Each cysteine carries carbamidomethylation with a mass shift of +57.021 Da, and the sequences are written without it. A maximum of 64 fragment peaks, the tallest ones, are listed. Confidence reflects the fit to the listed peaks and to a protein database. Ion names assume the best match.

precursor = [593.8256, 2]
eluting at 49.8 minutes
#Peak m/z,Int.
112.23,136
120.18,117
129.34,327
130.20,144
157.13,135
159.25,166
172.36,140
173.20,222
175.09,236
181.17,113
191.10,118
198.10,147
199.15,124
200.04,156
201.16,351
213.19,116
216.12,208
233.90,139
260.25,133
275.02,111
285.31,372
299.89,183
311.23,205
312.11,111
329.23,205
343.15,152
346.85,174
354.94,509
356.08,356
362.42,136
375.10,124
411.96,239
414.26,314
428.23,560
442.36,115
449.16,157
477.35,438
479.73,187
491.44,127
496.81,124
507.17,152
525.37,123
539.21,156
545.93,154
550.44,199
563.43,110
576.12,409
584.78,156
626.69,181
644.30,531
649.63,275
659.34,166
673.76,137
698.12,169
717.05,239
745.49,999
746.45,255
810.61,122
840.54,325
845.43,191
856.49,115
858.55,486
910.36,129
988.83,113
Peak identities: b(2) = 129.34; y(1)-H2O = 157.13; y(1) = 175.09; b(3)-H2O = 198.10; b(3) = 216.12; b(4)-H2O = 311.23; b(4) = 329.23; a(5) = 414.26; y(4) = 428.23; b(5) = 442.36; b(6)-H2O or y(5)-H2O = 525.37; precursor-H2O²⁺ = 584.78; y(6) = 644.30; y(7) = 745.49; y(7) isotope = 746.45; b(9) = 856.49; y(8) = 858.55
Call: GASLLTTDPVGR (confidence 0.99)
Theoretical neutral mass: 1185.6354 Da
Precursor error: +1.1 ppm
Bond coverage: 8 of 11
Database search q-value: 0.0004
Observed mass: 1185.637 Da
Residues whose order the peaks leave open: G1-A2, T7-D8, V10-G11

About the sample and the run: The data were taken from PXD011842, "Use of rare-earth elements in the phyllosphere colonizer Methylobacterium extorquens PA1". The material is from Methylorubrum extorquens PA1. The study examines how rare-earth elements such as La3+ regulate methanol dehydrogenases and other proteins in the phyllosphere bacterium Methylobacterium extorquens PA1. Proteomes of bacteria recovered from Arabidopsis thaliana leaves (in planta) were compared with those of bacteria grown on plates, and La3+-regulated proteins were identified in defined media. Sample details: strain: PA1; material: bacterial cells. Digestion was done with trypsin. Measured on Orbitrap Fusion (HCD). The fragment scans are low resolution (about ±0.5 m/z).